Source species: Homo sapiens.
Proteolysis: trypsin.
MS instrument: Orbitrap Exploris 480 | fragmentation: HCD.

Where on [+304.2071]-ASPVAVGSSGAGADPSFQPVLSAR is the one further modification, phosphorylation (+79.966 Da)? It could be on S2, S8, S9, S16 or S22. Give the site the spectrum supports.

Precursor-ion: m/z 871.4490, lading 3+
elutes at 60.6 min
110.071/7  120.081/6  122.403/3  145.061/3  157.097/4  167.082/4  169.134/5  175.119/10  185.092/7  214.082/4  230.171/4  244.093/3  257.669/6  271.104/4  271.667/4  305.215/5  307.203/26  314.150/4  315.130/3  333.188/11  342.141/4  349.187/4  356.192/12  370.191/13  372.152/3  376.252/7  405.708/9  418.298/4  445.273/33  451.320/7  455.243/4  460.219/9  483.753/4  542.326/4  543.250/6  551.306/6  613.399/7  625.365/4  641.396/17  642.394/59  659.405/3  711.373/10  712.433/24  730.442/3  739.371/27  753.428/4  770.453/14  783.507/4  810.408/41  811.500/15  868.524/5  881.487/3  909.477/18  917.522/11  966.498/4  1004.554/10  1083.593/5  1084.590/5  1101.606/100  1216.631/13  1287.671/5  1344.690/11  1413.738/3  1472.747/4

S2 is the site: [+304.2071]-AS[+79.9663]PVAVGSSGAGADPSFQPVLSAR. ion(s): b4+ at 739.371, b5+ at 810.408 and b6+ at 909.477 | fits: S2 | does not fit: S8. Ion evidence (b4+ at 739.371, b5+ at 810.408 and b6+ at 909.477) fits S2, not S9. On the basis of b4+ at 739.371, b5+ at 810.408 and y10+ at 1101.606, the site that fits is S2, not S16.

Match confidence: 90%
Annotation: {"F immonium": 120.081, "internal GS": 145.061, "internal VG": 157.097, "internal PS-H2O": 167.082, "y1+": 175.119, "internal PS": 185.092, "internal GAD": 244.093, "intact tag": 305.215, "internal AGAD": 315.130, "y3+": 333.188, "b1+": 376.252, "b2-H3PO4+": 445.273, "internal PSFQ": 460.219, "b3-H3PO4+": 542.326, "b2+": 543.250, "y10++": 551.306, "y6-NH3+": 625.365, "b4-H3PO4+": 641.396, "y6+": 642.394, "a4+": 711.373, "b5-H3PO4+": 712.433, "b4+": 739.371, "y7-NH3+": 753.428, "y7+": 770.453, "b5+": 810.408, "b6-H3PO4+": 811.500, "b7-H3PO4+": 868.524, "a6+": 881.487, "b6+": 909.477, "y8+": 917.522, "b7+": 966.498, "y9+": 1004.554, "y10-H2O+": 1083.593, "y10-H2O+ M+1": 1084.590, "y10+": 1101.606, "y11+": 1216.631, "y12+": 1287.671, "y13+": 1344.690, "b14-H3PO4+": 1413.738, "y15+": 1472.747}